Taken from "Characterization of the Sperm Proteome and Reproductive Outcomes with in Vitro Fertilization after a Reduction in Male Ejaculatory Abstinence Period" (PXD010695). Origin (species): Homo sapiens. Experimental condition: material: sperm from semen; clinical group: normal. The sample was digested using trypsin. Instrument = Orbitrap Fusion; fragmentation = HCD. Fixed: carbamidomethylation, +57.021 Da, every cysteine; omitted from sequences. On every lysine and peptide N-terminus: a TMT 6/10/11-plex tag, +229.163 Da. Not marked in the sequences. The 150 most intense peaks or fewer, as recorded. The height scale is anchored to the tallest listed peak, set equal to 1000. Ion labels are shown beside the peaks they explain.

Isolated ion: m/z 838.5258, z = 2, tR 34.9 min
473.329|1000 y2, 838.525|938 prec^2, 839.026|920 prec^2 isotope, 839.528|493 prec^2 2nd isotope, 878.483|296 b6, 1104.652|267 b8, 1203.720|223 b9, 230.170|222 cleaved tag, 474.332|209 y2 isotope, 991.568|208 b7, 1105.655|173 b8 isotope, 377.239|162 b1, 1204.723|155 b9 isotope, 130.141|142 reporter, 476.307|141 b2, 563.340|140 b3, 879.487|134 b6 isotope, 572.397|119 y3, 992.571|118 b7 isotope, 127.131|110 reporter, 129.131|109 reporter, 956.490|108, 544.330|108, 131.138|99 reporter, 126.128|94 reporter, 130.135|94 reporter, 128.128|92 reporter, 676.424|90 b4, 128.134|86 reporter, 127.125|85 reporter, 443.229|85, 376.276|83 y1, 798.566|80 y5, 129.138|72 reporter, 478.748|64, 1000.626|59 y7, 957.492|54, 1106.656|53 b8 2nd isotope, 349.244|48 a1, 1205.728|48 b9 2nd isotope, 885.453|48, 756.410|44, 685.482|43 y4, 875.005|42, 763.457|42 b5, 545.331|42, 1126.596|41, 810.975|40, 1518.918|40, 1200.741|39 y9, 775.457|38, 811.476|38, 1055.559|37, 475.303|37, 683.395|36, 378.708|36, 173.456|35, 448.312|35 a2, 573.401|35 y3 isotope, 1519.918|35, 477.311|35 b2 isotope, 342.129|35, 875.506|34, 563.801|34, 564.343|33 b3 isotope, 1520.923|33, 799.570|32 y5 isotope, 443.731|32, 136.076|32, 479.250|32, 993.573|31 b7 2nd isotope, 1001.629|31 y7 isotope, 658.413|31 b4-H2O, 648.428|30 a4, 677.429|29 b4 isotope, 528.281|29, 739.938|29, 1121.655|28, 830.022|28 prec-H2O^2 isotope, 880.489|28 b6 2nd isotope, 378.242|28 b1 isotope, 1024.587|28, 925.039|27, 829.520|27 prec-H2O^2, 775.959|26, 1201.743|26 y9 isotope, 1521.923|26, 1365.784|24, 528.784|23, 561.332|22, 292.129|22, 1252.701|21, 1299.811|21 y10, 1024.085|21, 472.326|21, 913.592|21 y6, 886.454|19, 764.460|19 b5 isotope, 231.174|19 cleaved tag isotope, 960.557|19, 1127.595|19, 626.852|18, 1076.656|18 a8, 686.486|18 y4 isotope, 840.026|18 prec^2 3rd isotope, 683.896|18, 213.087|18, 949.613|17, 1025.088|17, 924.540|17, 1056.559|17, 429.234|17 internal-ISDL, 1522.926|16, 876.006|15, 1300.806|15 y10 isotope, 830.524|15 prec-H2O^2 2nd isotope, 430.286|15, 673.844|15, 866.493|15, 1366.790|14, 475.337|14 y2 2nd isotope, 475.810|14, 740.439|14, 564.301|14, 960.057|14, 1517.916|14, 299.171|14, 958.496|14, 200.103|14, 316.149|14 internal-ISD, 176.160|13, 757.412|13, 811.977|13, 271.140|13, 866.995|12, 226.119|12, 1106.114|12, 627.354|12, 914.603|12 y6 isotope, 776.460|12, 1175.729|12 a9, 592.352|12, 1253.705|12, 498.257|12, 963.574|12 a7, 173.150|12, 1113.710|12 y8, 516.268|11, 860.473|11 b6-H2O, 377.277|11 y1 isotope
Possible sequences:
1) FVSISDLLVPK (firm)
Modified residues: only the fixed ones
Calculated monoisotopic mass: 1675.0326 Da
Error: +2.7 ppm
Explained intensity: 79%
Bond coverage: 10 of 10
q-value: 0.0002
Taxon: Homo sapiens
Observed mass: 1675.037 Da